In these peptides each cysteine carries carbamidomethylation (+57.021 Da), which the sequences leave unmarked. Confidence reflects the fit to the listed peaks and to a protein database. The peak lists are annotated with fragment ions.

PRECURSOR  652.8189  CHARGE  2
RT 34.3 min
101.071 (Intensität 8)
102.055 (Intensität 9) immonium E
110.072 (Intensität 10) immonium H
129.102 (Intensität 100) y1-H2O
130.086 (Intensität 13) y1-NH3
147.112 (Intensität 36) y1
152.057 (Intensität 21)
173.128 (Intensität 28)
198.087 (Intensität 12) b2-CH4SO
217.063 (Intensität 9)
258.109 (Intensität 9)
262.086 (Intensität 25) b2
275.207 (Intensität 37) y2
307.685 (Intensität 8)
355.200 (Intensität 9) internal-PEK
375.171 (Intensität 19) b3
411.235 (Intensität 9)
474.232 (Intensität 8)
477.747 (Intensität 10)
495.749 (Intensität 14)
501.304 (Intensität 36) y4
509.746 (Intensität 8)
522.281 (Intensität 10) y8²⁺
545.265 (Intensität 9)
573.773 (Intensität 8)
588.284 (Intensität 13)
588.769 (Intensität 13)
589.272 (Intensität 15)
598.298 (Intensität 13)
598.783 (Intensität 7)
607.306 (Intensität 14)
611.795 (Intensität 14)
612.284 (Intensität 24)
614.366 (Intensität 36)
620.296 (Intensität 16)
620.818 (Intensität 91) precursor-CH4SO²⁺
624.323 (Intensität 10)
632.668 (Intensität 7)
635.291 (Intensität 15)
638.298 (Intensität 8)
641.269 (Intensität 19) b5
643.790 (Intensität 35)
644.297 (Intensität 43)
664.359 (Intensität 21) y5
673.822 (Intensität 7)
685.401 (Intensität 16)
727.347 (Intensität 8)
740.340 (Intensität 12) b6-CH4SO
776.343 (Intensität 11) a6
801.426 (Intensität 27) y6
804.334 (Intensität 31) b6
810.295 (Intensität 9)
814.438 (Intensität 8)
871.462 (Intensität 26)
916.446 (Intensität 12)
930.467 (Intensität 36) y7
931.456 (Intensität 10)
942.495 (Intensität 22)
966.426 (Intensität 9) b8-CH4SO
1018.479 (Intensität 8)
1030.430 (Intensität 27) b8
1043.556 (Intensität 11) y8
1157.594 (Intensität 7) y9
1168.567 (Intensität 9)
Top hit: M[+15.9949]NIEHYPEKK
Match probability: 0.99
Modified residues: oxidation on M1 | Precursor error: +0.1 ppm | Intensity explained: 52% | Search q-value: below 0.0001 | Precursor neutral mass: 1303.623 Da | Residues the ladder does not order: P7-E8

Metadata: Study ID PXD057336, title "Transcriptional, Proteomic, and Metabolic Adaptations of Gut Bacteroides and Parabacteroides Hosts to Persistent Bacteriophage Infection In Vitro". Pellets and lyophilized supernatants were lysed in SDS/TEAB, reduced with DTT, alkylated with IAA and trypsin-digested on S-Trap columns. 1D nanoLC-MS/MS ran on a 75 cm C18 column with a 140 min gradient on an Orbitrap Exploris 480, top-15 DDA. The peptides result from digestion with trypsin. Instrument = Orbitrap Exploris 480; fragmentation = HCD.